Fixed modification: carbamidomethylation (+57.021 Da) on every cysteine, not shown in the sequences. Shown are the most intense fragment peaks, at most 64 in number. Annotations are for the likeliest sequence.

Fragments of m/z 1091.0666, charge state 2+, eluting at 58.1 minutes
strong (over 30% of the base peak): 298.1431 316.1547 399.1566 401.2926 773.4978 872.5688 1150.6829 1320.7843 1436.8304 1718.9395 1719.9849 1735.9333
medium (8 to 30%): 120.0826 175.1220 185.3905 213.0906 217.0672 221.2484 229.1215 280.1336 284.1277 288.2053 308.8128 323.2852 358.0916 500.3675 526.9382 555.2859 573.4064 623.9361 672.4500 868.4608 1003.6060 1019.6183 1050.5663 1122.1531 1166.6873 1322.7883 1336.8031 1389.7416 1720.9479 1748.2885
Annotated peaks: 175.12 [y1]; 288.21 [y2]; 401.29 [y3]; 500.37 [y4]; 672.45 [y6]; 773.50 [y7]; 872.57 [y8]; 1003.61 [y9]; 1150.68 [y10]; 1320.78 [y12]; 1718.94 [y16]; 229.12 [b2]; 316.15 [b3]; 298.14 [b3-H2O]; 213.09 [int(PD)]; 284.13 [int(PDA)]; 399.16 [int(PDAD)]; 120.08 [immonium F]
Candidates, best first:
* EVSM(+15.99)PDADGLFMVTTAVIIR, high
Modifications: oxidation on M4
Molecular formula: C95H157N23O31S2
Theoretical neutral mass: 2180.0857 Da
Matched intensity: 56%
Backbone bonds with an ion: 13 of 19
Observed mass: 2180.119 Da

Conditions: Biological source: Homo sapiens. The proteins had been digested by trypsin. Fragmentation by HCD.